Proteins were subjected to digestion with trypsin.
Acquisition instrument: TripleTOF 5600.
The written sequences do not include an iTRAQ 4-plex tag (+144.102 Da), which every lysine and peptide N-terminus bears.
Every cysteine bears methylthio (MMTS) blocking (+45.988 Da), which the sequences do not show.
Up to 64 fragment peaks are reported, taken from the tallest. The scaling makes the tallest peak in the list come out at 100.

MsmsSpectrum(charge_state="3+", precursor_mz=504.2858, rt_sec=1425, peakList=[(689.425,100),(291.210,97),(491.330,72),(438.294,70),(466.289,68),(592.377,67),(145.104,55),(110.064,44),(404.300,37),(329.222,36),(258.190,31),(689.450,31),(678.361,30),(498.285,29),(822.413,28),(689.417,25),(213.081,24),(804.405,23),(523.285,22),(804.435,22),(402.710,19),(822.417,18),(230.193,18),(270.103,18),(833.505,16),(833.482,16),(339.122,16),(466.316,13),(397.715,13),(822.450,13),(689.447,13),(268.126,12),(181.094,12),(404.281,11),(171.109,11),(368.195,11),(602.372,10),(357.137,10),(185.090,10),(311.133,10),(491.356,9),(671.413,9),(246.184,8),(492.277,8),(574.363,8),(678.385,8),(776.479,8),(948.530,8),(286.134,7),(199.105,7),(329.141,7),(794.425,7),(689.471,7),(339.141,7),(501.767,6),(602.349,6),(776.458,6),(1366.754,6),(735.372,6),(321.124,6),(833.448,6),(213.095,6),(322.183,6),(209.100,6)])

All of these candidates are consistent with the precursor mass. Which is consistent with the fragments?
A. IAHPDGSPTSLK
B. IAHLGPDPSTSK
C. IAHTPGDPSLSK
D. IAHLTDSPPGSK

Answer: A
Per candidate, the matched b and y ions number 14 for A, 4 for B, 5 for C and 4 for D.

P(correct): 0.99
Marked peaks:
PT-H2O internal 181.094
SP internal 185.090
PT internal 199.105
b1+ 258.190
y1+ 291.210
PDGS internal 357.137
b6++ 368.195
b7-H2O++ 402.710
y2+ 404.300
a3+ 438.294
b3+ 466.289
y3+ 491.330
precursor-H2O+++ 498.285
b9-H2O++ 501.767
y9++ 523.285
y4-H2O+ 574.363
y4+ 592.377
y5-H2O+ 671.413
b5+ 678.361
y5+ 689.425
y6+ 776.458
a7+ 794.425
b7-H2O+ 804.405
b7+ 822.417
y7+ 833.482
y8+ 948.530